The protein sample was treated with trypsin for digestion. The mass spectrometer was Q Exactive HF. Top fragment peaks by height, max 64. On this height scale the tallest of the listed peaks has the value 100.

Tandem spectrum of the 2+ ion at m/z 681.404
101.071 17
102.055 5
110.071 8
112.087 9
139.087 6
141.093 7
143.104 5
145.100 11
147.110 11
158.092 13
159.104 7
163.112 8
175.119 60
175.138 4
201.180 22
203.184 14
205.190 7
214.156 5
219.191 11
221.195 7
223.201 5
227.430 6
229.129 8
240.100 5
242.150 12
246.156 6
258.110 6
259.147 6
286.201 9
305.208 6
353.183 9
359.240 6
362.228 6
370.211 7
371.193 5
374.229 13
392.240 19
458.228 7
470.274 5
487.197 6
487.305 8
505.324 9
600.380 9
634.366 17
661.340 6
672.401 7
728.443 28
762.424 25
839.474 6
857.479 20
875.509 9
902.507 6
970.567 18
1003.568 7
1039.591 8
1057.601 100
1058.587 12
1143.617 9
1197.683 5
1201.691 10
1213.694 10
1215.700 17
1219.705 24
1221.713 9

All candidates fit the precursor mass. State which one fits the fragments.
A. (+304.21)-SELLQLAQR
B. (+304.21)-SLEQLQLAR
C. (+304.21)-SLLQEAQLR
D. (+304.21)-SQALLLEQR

Best fit: B
Tally of matched b and y ions: 7 for A, 14 for B, 7 for C and 3 for D.

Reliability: almost certain
Peak annotations: 101.07 is imm(Q), 102.06 is imm(E), 112.09 is imm(R-17), 158.09 is y1-17, 175.12 is y1, 229.13 is y2-17, 246.16 is y2, 353.18 is internal-LEQ-18, 359.24 is y3, 371.19 is internal-LEQ, 392.24 is b1, 470.27 is y4-17, 487.31 is y4, 505.32 is b2, 600.38 is y5, 634.37 is b3, 672.40 is precursor-18^2+, 728.44 is y6, 762.42 is b4, 839.47 is y7-18, 857.48 is y7, 875.51 is b5, 970.57 is y8, 1003.57 is b6